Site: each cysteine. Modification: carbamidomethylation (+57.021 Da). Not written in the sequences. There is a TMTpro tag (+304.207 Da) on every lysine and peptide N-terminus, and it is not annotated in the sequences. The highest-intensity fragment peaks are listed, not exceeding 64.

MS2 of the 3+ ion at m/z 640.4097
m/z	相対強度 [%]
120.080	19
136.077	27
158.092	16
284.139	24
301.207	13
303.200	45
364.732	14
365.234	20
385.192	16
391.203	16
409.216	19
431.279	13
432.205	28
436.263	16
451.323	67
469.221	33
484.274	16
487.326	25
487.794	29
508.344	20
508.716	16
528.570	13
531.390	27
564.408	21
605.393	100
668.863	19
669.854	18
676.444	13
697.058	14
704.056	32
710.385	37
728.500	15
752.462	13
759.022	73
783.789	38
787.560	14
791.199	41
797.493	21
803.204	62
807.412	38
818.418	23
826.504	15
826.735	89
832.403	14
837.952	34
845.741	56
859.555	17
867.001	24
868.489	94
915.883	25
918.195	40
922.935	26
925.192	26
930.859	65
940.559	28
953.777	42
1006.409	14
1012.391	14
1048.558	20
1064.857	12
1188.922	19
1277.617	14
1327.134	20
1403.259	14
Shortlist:
* ILNTLLSPAQLK [0.60]
Observed mass: 1918.207 Da
What each peak is: 451.323 = y1 | 531.390 = b2 | 564.408 = y2 | 859.555 = b5

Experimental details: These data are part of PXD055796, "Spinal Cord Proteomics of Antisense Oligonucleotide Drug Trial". Derived from Homo sapiens. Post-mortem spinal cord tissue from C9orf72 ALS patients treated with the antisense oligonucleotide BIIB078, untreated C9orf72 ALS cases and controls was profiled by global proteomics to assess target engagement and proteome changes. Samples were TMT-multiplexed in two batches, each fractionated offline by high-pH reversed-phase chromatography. Recorded for this sample: run type: fraction series; material: spinal cord tissue; extract: high-pH reversed-phase peptide fraction; fraction: 60. Protease for the digest: trypsin. Fragment spectra were generated by HCD and measured on Orbitrap Astral.